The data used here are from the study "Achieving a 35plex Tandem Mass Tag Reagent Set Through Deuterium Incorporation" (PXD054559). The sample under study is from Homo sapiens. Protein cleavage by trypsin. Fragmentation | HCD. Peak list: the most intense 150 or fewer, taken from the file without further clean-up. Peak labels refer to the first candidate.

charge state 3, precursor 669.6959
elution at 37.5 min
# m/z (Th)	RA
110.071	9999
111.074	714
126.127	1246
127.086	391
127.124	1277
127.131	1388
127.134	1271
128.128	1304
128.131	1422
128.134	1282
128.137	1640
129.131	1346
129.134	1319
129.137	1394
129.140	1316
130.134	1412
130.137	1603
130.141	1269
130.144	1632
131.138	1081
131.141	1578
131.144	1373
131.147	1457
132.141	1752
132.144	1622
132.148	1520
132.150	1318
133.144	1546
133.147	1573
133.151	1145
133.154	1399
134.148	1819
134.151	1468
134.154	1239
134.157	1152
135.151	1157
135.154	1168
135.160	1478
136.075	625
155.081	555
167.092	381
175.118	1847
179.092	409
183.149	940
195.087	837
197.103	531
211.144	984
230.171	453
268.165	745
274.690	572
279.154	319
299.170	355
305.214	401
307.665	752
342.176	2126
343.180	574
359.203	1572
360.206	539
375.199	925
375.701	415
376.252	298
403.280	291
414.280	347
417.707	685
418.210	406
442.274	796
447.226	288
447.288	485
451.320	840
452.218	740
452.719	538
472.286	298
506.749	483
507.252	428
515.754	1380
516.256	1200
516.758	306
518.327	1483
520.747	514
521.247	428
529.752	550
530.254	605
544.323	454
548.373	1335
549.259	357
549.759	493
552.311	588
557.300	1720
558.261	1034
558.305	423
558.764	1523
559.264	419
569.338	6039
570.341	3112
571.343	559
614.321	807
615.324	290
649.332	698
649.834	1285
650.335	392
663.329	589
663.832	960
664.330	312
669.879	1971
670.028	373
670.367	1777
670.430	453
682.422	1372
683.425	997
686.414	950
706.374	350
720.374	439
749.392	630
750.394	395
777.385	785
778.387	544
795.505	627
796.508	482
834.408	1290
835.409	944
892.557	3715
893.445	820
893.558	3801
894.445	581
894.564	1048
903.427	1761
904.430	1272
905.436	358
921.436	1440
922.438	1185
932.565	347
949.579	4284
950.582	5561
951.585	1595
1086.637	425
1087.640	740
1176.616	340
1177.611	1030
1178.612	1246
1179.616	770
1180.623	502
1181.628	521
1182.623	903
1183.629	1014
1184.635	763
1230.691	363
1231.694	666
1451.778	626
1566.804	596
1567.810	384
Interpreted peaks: Imm-H (110.071), Imm-H+i (111.074), reporter (126.127), GP-CO internal (127.086), reporter (127.124), reporter (127.131), reporter (127.134), reporter (128.128), reporter (128.131), reporter (128.134), reporter (128.137), reporter (129.131), reporter (129.134), reporter (129.137), reporter (129.140), reporter (130.134), reporter (130.137), reporter (130.141), reporter (130.144), reporter (131.138), reporter (131.141), reporter (131.144), reporter (131.147), reporter (132.141), reporter (132.144), reporter (132.148), reporter (132.150), reporter (133.144), reporter (133.147), reporter (133.151), reporter (133.154), reporter (134.148), reporter (134.151), reporter (134.154), reporter (134.157), reporter (135.151), reporter (135.154), reporter (135.160), Imm-Y (136.075), GP internal (155.081), HG-CO internal (167.092), y1 (175.118), PL-CO internal (183.149), HG internal (195.087), PL internal (211.144), GPL internal (268.165), b2²⁺ (279.154), intact tag (305.214), b3²⁺ (307.665), y3-NH3 (342.176), y3-NH3+i (343.180), y3 (359.203), y3+i (360.206), a1 (414.280), b5²⁺ (417.707), b5²⁺+i (418.210), b1 (442.274), b6-H2O²⁺ (452.218), b6-H2O²⁺+i (452.719), y4 (472.286), b7-H2O²⁺ (520.747), b7-H2O²⁺+i (521.247), b7²⁺ (529.752), b7²⁺+i (530.254), b8-H2O²⁺ (549.259), y5-NH3 (552.311), b2 (557.300), b8²⁺ (558.261), b2+i (558.305), y5 (569.338), y5+i (570.341), y5+2i (571.343), b3 (614.321), b3+i (615.324), b10²⁺ (663.329), y6 (682.422), y6+i (683.425), a4 (749.392), a4+i (750.394), b4 (777.385), b4+i (778.387), y7 (795.505), y7+i (796.508), b5 (834.408), b5+i (835.409), y8 (892.557), a6 (893.445), y8+i (893.558), a6+i (894.445), y8+2i (894.564), b6-H2O (903.427), b6-H2O+i (904.430), b6-H2O+2i (905.436), b6 (921.436), b6+i (922.438), y9 (949.579), y10 (1086.637), y12 (1230.691)
Leading candidate: [+304.2071]-HDGYGSHGPLLPLPSR, probability 99%
Modified residues: a TMTpro tag on the N-terminus
Elemental formula: C84[13C]7H140N24[15N]2O25
Monoisotopic mass: 2006.0658 Da
Precursor error: +0.0 ppm
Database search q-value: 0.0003
Source protein: Heterogeneous nuclear ribonucleoprotein L-like (HNRNPLL, Q8WVV9)
Location: 288-303